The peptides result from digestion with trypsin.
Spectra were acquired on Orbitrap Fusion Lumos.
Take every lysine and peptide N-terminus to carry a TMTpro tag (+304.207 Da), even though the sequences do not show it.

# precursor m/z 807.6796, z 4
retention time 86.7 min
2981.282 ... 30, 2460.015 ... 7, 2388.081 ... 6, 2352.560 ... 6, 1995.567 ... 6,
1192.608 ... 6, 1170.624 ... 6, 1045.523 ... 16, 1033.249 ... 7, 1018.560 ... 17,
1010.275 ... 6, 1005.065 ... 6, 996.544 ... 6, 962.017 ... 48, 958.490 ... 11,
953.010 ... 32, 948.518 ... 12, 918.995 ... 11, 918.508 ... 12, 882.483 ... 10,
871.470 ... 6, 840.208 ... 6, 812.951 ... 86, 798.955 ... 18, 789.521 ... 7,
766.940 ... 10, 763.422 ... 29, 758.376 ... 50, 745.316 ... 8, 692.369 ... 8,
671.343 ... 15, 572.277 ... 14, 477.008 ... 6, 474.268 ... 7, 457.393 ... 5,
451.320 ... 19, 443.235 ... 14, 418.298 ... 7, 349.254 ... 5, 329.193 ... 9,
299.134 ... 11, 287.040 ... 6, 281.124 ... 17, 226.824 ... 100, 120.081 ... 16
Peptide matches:
1. ITTFDNRPLYVPNSLFSSISVENPGR [99%]
Matched intensity: 59%; Bonds covered: 16 of 25; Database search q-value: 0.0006
What each peak is:
2981.282 ... 30 [?], 2460.015 ... 7 [?], 2388.081 ... 6 [?], 2352.560 ... 6 [?], 1995.567 ... 6 [?],
1192.608 ... 6 [y11], 1170.624 ... 6 [b18-NH3²⁺], 1045.523 ... 16 [y10], 1033.249 ... 7 [?], 1018.560 ... 17 [b15²⁺],
1010.275 ... 6 [?], 1005.065 ... 6 [?], 996.544 ... 6 [b6], 962.017 ... 48 [b14²⁺], 958.490 ... 11 [y9],
953.010 ... 32 [b14-H2O²⁺], 948.518 ... 12 [?], 918.995 ... 11 [?], 918.508 ... 12 [b13²⁺], 882.483 ... 10 [b5],
871.470 ... 6 [y8], 840.208 ... 6 [?], 812.951 ... 86 [b11²⁺], 798.955 ... 18 [?], 789.521 ... 7 [?],
766.940 ... 10 [?], 763.422 ... 29 [b10²⁺], 758.376 ... 50 [y7], 745.316 ... 8 [?], 692.369 ... 8 [?],
671.343 ... 15 [y6], 572.277 ... 14 [y5], 477.008 ... 6 [?], 474.268 ... 7 [?], 457.393 ... 5 [?],
451.320 ... 19 [?], 443.235 ... 14 [y4], 418.298 ... 7 [b1], 349.254 ... 5 [?], 329.193 ... 9 [y3],
299.134 ... 11 [int(PNS)], 287.040 ... 6 [?], 281.124 ... 17 [int(PNS-H2O)], 226.824 ... 100 [?], 120.081 ... 16 [Imm-F]